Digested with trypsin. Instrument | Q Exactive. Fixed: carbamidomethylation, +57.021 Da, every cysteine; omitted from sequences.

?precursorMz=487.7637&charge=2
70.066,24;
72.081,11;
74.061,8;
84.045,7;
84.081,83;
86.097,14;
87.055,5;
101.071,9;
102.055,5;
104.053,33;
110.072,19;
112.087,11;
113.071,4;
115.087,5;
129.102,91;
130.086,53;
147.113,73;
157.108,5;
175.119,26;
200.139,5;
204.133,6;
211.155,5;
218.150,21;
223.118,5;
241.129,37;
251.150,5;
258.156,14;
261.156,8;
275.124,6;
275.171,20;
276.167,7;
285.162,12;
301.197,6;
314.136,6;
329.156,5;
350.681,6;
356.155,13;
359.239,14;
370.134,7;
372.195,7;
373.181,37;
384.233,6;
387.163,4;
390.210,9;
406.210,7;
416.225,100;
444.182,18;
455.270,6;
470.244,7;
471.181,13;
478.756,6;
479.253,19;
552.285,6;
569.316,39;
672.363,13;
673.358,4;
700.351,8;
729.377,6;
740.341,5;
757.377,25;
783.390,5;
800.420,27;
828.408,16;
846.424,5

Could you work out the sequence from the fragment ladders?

Neutral precursor mass: 973.513 Da, from m/z 487.7637 at charge 2+.

From the C-terminus, the y series, with water plus one proton (19.018) as its origin:
y1 147.113: +128.095 = K
y2 218.150: +71.037 = A
y3 275.171: +57.021 = G
y4 406.210: +131.039 = M
Gap from the last y ion to MH+: 568.31 = a gap, left open

b series, read from the N-terminus, beginning at a proton (1.007):
b 384.233: +383.226 = a gap, left open
b 455.270: +71.037 = A
b 569.316: +114.046 = N
b 700.351: +131.035 = M
b 757.377: +57.026 = G
b 828.408: +71.031 = A
Mass difference, last b ion to MH+ minus H2O: 128.10 = K

Reading, N- to C-terminus: [gap 383.226]ANMGAK (unresolved stretches are given as masses).

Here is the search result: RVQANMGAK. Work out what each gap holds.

RVQ weighs 383.228, for the gap of 383.226.
Peptide mass: 973.513 Da (calculated).

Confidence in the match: secure, 99%
Assigned peaks:
* 129.102 = y1-H2O
* 84.081 = imm(K-NH3)
* 147.113 = y1
* 130.086 = y1-NH3
* 569.316 = b5
* 104.053 = imm(M)
* 800.420 = a8
* 757.377 = b7
* 218.150 = y2
* 275.171 = y3
* 479.253 = p-NH3(2+)
* 828.408 = b8
* 672.363 = a6
* 285.162 = b5(2+)
* 112.087 = imm(R-NH3)
* 72.081 = imm(V)
* 101.071 = imm(Q)
* 700.351 = b6
* 84.045 = imm(Q-NH3)
* 406.210 = y4
* 729.377 = a7
* 350.681 = b6(2+)
* 552.285 = b5-NH3
* 384.233 = b3
* 455.270 = b4
* 478.756 = p-H2O(2+)
* 87.055 = imm(N)
* 740.341 = b7-NH3
* 200.139 = y2-H2O